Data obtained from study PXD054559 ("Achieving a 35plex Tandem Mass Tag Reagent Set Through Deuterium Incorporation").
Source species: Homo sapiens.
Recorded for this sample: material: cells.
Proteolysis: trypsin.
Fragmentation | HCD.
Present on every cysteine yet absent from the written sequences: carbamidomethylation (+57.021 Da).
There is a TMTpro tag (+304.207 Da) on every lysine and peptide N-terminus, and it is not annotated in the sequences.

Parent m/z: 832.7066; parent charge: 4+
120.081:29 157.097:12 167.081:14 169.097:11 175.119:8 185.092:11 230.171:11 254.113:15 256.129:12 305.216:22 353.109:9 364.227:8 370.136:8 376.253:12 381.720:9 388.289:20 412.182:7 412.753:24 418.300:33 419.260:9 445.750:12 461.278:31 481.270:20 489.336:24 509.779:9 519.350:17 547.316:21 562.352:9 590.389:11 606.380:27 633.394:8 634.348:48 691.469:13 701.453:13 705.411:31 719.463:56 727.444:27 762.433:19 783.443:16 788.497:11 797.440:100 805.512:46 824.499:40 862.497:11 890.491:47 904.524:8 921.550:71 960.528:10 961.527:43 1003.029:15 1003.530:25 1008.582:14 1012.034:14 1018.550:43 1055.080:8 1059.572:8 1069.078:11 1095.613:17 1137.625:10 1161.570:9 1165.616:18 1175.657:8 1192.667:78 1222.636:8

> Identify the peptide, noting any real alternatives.
NQSPTEAEKPASSSLPSSPPPQLLTR (prob. 99%)

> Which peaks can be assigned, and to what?
157.097 -> int(SP-CO), 167.081 -> int(SP-H2O), 169.097 -> int(PA), 175.119 -> y1, 185.092 -> int(SP), 256.129 -> int(PAS), 305.216 -> intact tag, 364.227 -> y6++, 412.753 -> y7++, 419.260 -> b1, 461.278 -> y8++, 547.316 -> b2, 562.352 -> int(EK), 634.348 -> b3, 727.444 -> y6, 762.433 -> int(EAEK), 797.440 -> b9++, 824.499 -> y7, 904.524 -> y8-NH3, 921.550 -> y8, 960.528 -> int(PTEAEK), 1003.029 -> b14-H2O++, 1003.530 -> b14-H2O++ M+1, 1008.582 -> y9, 1012.034 -> b14++, 1059.572 -> b15-H2O++, 1095.613 -> y10, 1161.570 -> b8, 1192.667 -> y11